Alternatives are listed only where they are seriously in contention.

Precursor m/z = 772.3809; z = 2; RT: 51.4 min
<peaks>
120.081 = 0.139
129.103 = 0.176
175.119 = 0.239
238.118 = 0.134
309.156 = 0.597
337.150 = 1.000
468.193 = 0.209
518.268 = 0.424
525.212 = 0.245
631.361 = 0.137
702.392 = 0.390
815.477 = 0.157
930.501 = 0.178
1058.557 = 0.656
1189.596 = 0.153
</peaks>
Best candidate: EPGAMGADIAIGSAQR
Conf.: 99%
Modifications: none; Formula: C63H106N20O23S; Monoisotopic mass: 1542.7460 Da; Mass error: +0.8 ppm; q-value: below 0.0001; Organism: Paracoccus denitrificans; Precursor neutral mass: 1542.747 Da; Order not shown by the fragments: E1-A4, G6-A7, G12-Q15
Fragment assignments: {"y1": 175.119, "y5": 518.268, "y6": 631.361, "y7": 702.392, "y8": 815.477, "y9": 930.501, "y11": 1058.557, "y12": 1189.596, "b4-H2O": 337.150, "b5-H2O": 468.193, "b6-H2O": 525.212}

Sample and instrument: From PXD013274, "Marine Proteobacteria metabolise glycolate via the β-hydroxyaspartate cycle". The sample originates from Paracoccus denitrificans PD1222. Sample details: strain: PD1222; material: cells; time: mid-exponential phase; extract: SDS lysate, tryptic peptides (SP3). Protease for the digest: trypsin. Instrument used: Q Exactive.